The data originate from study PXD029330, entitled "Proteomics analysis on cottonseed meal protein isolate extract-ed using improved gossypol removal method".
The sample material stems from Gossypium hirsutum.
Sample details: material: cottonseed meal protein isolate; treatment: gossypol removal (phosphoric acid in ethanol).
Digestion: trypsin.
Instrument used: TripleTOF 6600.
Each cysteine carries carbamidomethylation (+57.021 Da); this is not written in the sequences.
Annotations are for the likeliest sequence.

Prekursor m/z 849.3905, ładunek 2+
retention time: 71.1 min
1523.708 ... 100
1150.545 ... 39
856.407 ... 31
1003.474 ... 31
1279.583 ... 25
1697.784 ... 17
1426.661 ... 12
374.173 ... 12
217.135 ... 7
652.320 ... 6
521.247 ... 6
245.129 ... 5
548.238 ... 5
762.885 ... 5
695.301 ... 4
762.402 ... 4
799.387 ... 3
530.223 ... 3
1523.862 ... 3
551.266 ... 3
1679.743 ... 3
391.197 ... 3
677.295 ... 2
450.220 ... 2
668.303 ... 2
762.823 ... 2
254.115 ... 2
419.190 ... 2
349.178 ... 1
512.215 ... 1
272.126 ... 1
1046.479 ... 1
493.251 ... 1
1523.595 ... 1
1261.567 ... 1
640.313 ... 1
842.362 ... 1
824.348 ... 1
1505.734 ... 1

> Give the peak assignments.
1523.708 y13, 1150.545 y10, 856.407 y8, 1003.474 y9, 1279.583 y11, 1697.784 prec, 1426.661 y12, 374.173 int PFE, 217.135 int PF-CO, 652.320 y6, 245.129 int PF, 548.238 b5, 695.301 b6, 799.387 y7, 530.223 b5-H2O, 551.266 y5, 391.197 y7-H2O++, 677.295 b6-H2O, 450.220 y4, 254.115 b3-H2O, 419.190 b4, 349.178 y3, 272.126 b3, 1046.479 b9, 1261.567 y11-H2O, 842.362 b7, 824.348 b7-H2O

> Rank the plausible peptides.
SSPFEFFGFTTTSDK (very strong, 99%)